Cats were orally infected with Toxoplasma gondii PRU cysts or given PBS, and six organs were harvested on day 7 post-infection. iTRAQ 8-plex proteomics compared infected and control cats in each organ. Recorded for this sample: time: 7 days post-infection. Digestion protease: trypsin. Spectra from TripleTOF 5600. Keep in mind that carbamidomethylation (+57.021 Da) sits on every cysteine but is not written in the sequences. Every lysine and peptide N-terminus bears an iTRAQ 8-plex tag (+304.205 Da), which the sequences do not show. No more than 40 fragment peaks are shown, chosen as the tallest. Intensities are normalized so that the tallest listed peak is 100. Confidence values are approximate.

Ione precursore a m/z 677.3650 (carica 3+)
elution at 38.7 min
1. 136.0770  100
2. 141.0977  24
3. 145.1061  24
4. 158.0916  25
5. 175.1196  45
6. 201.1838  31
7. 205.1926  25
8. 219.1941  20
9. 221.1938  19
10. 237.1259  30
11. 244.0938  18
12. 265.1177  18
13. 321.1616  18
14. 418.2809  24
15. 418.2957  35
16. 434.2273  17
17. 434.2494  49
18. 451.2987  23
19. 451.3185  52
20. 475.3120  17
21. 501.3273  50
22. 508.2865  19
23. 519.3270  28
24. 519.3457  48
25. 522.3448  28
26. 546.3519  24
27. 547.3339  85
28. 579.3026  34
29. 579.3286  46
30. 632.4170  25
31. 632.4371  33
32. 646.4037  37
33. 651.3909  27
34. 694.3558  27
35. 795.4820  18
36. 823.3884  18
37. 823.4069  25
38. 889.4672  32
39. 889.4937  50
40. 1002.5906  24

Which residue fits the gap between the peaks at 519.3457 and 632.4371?
A difference of 113.0914 is observed; it matches leucine or isoleucine (L/I), residue mass 113.0841.

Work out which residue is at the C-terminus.
R, arginine.

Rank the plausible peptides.
LTIYNANIEDAGIYR
Chance of being right: 0.99

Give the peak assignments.
136.0770 imm Y; 158.0916 y1-NH3; 175.1196 y1; 244.0938 int. DAG; 321.1616 y2-NH3; 418.2957 b1; 501.3273 b2-H2O; 508.2865 y4; 519.3457 b2; 579.3286 y5; 632.4371 b3; 694.3558 y6; 795.4820 b4; 823.3884 y7

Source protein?
Neural cell adhesion molecule 2 (NCAM2, A0ABI7WEP8), residues 91 to 105.

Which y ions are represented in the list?
y1, y4, y5, y6 and y7.